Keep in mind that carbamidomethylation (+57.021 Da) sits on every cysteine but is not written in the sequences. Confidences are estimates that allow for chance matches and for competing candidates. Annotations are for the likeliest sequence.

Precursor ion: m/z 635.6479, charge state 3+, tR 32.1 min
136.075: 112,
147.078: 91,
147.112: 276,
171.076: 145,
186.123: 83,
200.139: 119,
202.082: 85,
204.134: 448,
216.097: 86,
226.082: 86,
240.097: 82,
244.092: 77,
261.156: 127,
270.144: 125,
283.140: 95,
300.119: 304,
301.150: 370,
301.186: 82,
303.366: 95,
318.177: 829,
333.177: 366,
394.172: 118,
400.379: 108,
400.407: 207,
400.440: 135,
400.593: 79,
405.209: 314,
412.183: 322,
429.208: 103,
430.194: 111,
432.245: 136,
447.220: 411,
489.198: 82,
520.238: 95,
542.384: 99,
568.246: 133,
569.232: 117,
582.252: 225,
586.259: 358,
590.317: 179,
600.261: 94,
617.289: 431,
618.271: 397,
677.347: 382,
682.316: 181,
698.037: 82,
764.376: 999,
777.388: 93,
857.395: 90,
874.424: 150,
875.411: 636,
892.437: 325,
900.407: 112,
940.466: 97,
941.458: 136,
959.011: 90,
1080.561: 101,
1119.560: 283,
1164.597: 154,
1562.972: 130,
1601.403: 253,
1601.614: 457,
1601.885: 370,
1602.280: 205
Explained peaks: y(1) +K = 147.112 | y(3) +GE = 333.177 | y(4) +V = 432.245 | y(6) +GT = 590.317 | y(7) +S = 677.347 | y(8) +S = 764.376 | y(9) +Q = 892.437 | y(11) +NI = 1119.560 | b(5) = 586.259 | b(8) +ISN = 900.407 | y(9)-H2O = 874.424 | y(9)-NH3 = 875.411 | b(2)-NH3 = 240.097 | b(5)-H2O = 568.246 | b(5)-NH3 = 569.232 | b(6)-NH3 = 682.316 | internal NNIS = 429.208
Best hit: QQTNNISNIQSSGTVGEK
Estimated probability: 98%
Modified residues: none | Elemental formula: C76H129N25O32 | Theoretical neutral mass: 1903.9235 Da | Precursor error: -0.9 ppm | Matched intensity: 35% | Bonds covered: 10 of 17 | Neutral mass: 1903.922 Da

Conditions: In terms of species, the sample is from Schistosoma mansoni. Experimental condition: material: esophageal fragment of adult worm; time: adult, 45 days after mouse infection. The sample was digested using trypsin. Instrument: Q Exactive HF.